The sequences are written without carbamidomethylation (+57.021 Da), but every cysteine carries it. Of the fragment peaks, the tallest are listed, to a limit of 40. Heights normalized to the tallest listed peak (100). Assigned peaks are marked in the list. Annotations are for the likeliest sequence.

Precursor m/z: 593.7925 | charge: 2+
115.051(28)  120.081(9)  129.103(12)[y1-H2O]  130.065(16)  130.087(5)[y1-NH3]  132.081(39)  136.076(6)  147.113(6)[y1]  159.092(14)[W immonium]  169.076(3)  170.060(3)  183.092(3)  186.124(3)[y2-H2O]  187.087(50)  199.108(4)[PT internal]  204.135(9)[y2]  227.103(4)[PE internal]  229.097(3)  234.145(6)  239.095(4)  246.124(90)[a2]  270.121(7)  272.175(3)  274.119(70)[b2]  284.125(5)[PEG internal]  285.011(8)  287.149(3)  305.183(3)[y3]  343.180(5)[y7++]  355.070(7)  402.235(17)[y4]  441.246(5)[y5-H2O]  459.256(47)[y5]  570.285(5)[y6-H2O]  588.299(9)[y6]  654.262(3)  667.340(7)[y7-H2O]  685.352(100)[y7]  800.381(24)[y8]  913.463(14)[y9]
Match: SWIDPEGPTGK (prob. 99%)
Modified residues: none | Theoretical neutral mass: 1185.5666 Da | Error: +3.2 ppm | Matched intensity: 70% | Cleavages seen: 9 of 10 | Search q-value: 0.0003 | Source protein: Oligopeptidase F (pepF, S5ZZB5) | Position in protein: 131-141 | Order taken from the database: S1-W2

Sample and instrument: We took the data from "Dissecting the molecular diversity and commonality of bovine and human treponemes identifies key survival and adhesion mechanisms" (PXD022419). The proteins were cleaved with trypsin. The instrument used was Q Exactive.